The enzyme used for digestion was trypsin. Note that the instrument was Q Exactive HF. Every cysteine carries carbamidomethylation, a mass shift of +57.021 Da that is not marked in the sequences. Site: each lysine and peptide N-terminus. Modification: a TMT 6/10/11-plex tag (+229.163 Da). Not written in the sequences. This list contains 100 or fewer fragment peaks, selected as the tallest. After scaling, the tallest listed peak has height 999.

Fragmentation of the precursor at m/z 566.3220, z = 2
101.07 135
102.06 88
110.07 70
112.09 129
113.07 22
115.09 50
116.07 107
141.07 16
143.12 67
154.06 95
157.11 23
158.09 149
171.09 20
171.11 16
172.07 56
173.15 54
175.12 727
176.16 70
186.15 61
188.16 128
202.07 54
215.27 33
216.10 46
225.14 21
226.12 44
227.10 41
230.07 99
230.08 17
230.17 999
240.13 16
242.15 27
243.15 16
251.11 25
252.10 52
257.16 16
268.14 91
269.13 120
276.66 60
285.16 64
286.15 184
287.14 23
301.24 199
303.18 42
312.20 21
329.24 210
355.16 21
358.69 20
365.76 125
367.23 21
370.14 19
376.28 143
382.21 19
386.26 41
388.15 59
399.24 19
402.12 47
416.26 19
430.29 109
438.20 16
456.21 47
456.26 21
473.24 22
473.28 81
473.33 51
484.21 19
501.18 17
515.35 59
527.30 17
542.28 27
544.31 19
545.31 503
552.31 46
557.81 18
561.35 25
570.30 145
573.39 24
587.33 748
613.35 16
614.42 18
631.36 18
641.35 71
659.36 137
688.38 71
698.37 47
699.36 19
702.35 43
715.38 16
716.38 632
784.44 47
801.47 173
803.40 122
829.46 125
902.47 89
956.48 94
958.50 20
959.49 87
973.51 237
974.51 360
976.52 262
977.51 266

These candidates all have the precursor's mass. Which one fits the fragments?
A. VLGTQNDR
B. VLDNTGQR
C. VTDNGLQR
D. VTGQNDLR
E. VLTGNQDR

(C)
Totals of matched b and y ions: 3 for A, 5 for B, 13 for C, 5 for D and 3 for E.

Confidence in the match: 0.99
Ion assignments:
whole tag 230.17
y5 587.33
y1 175.12
b5 716.38
b3 545.31
b1 329.24
a1 301.24
y2-NH3 286.15
a6 801.47
y1-NH3 158.09
y5-NH3 570.30
b4 659.36
Imm-Q 101.07
Imm-R-NH3 112.09
b6 829.46
y7 803.40
b2 430.29
y4 473.28
b4-H2O 641.35
a5 688.38
int. GL-CO 143.12
int. NGL 285.16
int. TDNG 388.15
int. NG 172.07
b5-H2O 698.37
y6 702.35
y2 303.18
int. LQ 242.15
y1-H2O 157.11
y4-NH3 456.26
y3 416.26
y3-NH3 399.24
b5-NH3 699.36
precursor-NH3^2+ 557.81
int. DN 230.08
b3-H2O 527.30
int. GL 171.11